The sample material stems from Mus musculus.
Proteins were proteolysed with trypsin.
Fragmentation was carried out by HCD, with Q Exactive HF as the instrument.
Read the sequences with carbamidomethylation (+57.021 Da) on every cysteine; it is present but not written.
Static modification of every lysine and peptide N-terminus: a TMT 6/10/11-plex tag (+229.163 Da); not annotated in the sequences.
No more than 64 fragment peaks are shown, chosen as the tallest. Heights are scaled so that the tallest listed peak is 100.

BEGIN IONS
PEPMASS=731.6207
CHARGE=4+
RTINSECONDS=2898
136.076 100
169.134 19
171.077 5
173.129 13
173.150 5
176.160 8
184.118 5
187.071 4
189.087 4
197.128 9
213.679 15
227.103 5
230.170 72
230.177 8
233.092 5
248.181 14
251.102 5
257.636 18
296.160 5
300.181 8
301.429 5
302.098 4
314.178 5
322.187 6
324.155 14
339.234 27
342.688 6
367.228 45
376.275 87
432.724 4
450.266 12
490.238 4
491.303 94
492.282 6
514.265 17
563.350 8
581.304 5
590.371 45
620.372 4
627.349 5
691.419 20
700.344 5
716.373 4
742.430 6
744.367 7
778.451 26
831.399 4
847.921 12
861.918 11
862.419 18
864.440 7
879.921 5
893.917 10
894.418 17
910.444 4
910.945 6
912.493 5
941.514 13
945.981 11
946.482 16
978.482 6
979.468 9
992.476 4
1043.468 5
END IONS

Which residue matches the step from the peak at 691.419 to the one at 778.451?
A difference of 87.032 is observed; it matches serine (S), residue mass 87.032.

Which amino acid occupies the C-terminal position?
Lysine (K).

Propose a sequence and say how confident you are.
HM(ox)LGEDDYTRPPEPVYSTVN(deam)K
Posterior probability: 0.99

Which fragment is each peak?
imm Y: 136.08
internal PV-CO: 169.13
internal ST-H2O: 171.08
b(1)^2: 184.12
internal GE: 187.07
internal ST: 189.09
internal PV: 197.13
internal PE: 227.10
intact tag: 230.17
internal YS-H2O: 233.09
internal YS: 251.10
b(2)^2: 257.64
internal GED: 302.10
b(3)^2: 314.18
internal PPE: 324.16
a(1): 339.23
b(4)^2: 342.69
b(1): 367.23
y(1): 376.28
b(2)-CH4SO: 450.27
y(2): 491.30
b(2): 514.27
b(3)-CH4SO: 563.35
y(3): 590.37
b(4)-CH4SO: 620.37
b(3): 627.35
y(4): 691.42
y(5): 778.45
b(6)-CH4SO: 864.44
b(13)^2: 893.92
b(13)^2 isotope: 894.42
y(6): 941.51
b(7)-CH4SO: 979.47
b(7): 1043.47

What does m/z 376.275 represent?
Identity of m/z 376.275: y(1) - the last residue (K), charge 1+.

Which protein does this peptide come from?
Disks large homolog 2 (Dlg2, Q91XM9), residues 333 to 353.

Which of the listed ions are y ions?
y1, y2, y3, y4, y5 and y6.